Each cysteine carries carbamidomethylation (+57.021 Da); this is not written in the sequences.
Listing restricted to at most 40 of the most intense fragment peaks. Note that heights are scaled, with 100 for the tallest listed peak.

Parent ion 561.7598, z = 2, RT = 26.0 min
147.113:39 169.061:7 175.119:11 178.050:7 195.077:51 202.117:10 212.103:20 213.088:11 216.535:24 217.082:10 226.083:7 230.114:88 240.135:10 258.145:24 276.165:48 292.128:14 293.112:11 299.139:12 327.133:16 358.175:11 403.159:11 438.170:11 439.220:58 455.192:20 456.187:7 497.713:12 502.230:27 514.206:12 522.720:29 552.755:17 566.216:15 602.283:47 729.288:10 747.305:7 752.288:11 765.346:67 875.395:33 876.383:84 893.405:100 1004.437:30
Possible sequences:
- TQQYYYEK: 0.99
PTMs: none
Chemical formula: C52H71N11O17
Monoisotopic mass: 1121.5029 Da
Share of listed intensity explained: 71%
Bond coverage: 5 of 7
Organism: Bos taurus
Explained peaks: 147.113 [y(1)] | 202.117 [a(2)] | 212.103 [b(2)-H2O] | 213.088 [b(2)-NH3] | 230.114 [b(2)] | 258.145 [y(2)-H2O] | 292.128 [internal QY] | 293.112 [internal YE] | 299.139 [internal YY-CO] | 327.133 [internal YY] | 358.175 [b(3)] | 439.220 [y(3)] | 455.192 [internal QYY] | 502.230 [y(7)-H2O++] | 552.755 [parent-H2O++] | 602.283 [y(4)] | 765.346 [y(5)] | 875.395 [y(6)-H2O] | 876.383 [y(6)-NH3] | 893.405 [y(6)] | 1004.437 [y(7)-NH3]

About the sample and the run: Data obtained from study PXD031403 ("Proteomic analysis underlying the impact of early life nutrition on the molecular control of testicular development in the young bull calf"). Material from Bos taurus was analysed. Sample conditions: material: testes parenchyma. Digestion enzyme: trypsin. Run on Q Exactive, fragmented with HCD.